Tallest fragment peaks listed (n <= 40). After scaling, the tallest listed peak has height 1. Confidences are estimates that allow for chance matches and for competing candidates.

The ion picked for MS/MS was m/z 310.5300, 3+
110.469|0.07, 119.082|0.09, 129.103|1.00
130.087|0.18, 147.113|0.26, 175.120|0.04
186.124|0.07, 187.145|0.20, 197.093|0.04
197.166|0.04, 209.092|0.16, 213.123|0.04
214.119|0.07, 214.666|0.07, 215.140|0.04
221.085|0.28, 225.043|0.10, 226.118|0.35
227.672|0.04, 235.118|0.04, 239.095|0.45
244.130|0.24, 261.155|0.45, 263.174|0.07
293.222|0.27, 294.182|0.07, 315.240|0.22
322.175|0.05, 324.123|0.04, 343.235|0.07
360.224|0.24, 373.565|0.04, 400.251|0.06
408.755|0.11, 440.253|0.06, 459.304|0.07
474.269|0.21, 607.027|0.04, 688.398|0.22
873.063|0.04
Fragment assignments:
147.113 → y1 +K
261.155 → y2 +N
360.224 → y3 +V
474.269 → y4 +N
294.182 → y5^2+ +L
688.398 → y6 +T
408.755 → y7^2+ +K
343.235 → b3 +LKT
129.103 → y1-H2O
130.087 → y1-NH3
244.130 → y2-NH3
315.240 → a3
Rank 1: LKTLNVNK (99%)
Formula: C41H76N12O12 | Calculated mass: 928.5706 Da | Matched intensity: 53% | Bond coverage: 7 of 7 | Measured neutral mass: 928.568 Da

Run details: Sample origin: Homo sapiens. Digestion: trypsin. Fragmented by HCD.